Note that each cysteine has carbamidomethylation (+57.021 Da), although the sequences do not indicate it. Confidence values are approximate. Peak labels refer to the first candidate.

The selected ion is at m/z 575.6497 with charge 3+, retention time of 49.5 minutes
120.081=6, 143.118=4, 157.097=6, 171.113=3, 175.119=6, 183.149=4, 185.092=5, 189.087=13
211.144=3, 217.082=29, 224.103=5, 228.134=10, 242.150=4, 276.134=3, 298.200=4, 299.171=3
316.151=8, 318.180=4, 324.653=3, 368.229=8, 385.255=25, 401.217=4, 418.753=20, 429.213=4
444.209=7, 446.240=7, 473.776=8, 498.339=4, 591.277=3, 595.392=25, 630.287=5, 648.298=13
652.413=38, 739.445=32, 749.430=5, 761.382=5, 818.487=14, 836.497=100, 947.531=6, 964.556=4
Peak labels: y1 +R at 175.119, y3 +PL at 385.255, y4 +L at 498.339, y5 +P at 595.392, y5(2+) at 298.200, y6 +G at 652.413, y7 +S at 739.445, y8 +P at 836.497, y8(2+) at 418.753, y9 +Q at 964.556, b2 +SE at 217.082, b3 +V at 316.151, b4 +Q at 444.209, b5 +F at 591.277, b6 +G at 648.298, b7 +L at 761.382, y3-NH3 at 368.229, y8-H2O at 818.487, y9-NH3 at 947.531, y9-H2O(2+) at 473.776, b6-H2O at 630.287, a2 at 189.087, int(GL-CO) at 143.118, int(PS-CO) at 157.097, int(GL) at 171.113, int(PL-CO) at 183.149, int(PS) at 185.092, int(PL) at 211.144, int(VQ) at 228.134, int(LQ) at 242.150, int(QF) at 276.134, int(GLQ) at 299.171, int(FGL) at 318.180, int(QFGL) at 446.240, imm F at 120.081
Possible sequences:
1. SEVQFGLQPSGPLPLR 0.99
PTMs: none | Chemical formula: C78H125N21O23 | Calculated mass: 1723.9257 Da | Species: Homo sapiens | Stretches of unproven order: S1-E2, P14-L15

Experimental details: Taxon: Homo sapiens. Protein cleavage by trypsin. Fragmentation used: HCD.